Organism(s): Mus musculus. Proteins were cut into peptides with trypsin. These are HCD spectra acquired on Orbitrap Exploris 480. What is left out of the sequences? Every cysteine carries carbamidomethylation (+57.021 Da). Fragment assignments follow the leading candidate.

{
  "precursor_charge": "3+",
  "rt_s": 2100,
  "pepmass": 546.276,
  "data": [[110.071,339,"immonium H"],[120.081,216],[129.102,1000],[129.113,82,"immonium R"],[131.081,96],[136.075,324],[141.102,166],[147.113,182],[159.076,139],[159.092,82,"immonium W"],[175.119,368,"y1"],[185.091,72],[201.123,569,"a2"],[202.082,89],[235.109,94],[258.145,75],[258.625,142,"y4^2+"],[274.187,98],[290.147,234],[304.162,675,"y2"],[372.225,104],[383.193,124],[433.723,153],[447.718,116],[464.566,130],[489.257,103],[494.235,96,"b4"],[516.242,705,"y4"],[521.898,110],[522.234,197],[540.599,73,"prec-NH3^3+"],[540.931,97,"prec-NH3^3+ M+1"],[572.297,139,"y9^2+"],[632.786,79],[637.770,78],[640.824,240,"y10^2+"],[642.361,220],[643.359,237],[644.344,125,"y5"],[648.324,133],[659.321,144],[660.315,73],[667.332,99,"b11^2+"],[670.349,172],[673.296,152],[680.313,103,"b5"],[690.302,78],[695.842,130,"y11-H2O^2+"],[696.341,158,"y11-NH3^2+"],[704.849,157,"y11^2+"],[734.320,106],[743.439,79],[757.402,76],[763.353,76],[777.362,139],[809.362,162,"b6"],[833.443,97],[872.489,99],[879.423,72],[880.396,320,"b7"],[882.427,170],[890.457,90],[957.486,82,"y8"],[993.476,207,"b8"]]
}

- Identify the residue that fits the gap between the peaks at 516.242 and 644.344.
  With a residue mass of 128.095, lysine (K) matches the gap of 128.102.

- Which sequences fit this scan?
  DIQHWEALKPDER, probability 99%

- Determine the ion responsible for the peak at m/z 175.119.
  m/z 175.119 = y1; the last residue (R), charge 1+.

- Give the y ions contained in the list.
  y1, y2, y4, y5, y8, y9, y10 and y11.